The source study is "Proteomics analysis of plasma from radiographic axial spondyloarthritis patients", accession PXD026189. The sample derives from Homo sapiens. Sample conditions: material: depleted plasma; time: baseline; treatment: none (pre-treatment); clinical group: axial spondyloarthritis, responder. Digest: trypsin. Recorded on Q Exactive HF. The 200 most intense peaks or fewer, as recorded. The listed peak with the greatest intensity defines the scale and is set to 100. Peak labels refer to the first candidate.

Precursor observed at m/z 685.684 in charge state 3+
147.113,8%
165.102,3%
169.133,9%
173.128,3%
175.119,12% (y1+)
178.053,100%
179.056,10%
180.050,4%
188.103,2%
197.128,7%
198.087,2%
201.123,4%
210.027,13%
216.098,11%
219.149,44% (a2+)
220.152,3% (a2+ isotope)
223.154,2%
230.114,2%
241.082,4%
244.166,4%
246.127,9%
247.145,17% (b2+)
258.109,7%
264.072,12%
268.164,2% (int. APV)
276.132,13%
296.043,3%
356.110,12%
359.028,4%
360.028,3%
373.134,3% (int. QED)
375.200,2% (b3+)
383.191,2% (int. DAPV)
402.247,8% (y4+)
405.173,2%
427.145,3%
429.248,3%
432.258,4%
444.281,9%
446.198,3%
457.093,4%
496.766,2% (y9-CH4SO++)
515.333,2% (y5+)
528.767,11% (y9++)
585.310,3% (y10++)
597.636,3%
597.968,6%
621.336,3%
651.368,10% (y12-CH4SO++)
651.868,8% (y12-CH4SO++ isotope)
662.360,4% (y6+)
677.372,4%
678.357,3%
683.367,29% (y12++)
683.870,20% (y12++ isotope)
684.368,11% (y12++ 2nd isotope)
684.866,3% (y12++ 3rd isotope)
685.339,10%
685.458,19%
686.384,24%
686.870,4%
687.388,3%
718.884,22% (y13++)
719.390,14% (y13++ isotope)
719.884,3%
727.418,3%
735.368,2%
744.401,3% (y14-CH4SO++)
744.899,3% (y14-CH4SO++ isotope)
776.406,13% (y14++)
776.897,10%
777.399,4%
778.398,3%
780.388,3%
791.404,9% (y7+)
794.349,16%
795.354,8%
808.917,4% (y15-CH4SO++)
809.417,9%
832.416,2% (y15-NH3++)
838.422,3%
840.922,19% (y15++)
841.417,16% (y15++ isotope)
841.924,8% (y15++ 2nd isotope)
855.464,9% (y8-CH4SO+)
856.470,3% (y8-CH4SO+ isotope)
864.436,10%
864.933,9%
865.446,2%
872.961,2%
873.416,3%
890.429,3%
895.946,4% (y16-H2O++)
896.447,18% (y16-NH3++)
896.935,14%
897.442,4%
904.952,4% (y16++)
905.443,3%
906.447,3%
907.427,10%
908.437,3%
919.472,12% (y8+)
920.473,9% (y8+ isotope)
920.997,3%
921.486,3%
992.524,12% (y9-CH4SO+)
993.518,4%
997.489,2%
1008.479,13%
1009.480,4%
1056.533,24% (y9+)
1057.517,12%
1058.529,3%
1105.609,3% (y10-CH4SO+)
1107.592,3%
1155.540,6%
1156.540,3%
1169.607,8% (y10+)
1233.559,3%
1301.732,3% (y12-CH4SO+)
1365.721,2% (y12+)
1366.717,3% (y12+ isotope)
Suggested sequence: VFQEDAPVIHQEM[Oxidation]IGGLR
Probability correct: 99%
Calculated mass: 2054.0255 Da
Share of listed intensity explained: 44%
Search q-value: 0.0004
Species: Homo sapiens
Measured neutral mass: 2054.030 Da
Cleavage: one end was not made by the enzyme